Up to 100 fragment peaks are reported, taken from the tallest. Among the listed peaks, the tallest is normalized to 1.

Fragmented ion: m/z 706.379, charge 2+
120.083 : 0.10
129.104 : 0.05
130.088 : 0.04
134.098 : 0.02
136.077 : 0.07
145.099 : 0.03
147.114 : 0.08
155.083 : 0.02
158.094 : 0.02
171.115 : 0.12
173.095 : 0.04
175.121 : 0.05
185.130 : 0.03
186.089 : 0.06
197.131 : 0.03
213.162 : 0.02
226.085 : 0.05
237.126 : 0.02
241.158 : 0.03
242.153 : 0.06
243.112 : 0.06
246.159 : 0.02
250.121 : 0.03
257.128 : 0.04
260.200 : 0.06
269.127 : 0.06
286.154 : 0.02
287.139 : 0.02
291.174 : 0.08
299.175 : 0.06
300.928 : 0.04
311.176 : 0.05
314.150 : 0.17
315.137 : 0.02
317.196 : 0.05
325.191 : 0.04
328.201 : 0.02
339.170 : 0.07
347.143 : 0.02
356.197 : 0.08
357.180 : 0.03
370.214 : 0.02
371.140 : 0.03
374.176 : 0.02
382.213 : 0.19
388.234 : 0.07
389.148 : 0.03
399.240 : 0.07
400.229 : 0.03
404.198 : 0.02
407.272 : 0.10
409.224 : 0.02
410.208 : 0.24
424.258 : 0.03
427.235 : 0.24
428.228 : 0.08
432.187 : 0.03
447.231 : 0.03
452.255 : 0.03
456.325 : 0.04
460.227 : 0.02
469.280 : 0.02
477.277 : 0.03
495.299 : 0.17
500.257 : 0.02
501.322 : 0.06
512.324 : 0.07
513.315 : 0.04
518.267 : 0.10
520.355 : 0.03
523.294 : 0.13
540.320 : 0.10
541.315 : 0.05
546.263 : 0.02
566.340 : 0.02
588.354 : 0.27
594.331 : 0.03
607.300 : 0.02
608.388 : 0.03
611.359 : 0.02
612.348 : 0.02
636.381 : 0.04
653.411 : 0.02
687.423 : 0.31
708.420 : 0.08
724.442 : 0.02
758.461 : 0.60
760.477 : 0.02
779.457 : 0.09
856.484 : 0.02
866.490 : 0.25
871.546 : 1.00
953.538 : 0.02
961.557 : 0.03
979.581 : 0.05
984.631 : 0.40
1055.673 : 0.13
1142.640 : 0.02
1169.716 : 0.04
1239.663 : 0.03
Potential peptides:
1. ATN[-17.0265]YLSAGMIFLK (25%)
Precursor neutral mass: 1410.743 Da
Fragment ions: 120.083: imm(F), 129.104: y1-H2O, 130.088: y1-NH3, 136.077: imm(Y), 145.099: a2, 147.114: y1, 155.083: b2-H2O, 173.095: b2, 260.200: y2, 407.272: y3, 518.267: a5, 520.355: y4, 546.263: b5, 708.420: y6, 779.457: y7, 866.490: y8, 961.557: y9-H2O, 979.581: y9, 1142.640: y10, 1239.663: y11

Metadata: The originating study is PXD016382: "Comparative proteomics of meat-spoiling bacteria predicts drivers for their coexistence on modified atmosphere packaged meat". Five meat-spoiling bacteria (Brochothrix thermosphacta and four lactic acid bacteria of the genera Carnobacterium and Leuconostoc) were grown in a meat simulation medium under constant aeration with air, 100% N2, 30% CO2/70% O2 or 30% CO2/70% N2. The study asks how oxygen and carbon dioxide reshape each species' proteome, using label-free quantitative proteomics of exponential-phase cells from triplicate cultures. Sample conditions: material: bacterial cells; medium: meat simulation medium; time: exponential growth phase. Digestion protease: trypsin. Instrument and fragmentation method: Q Exactive HF-X, HCD.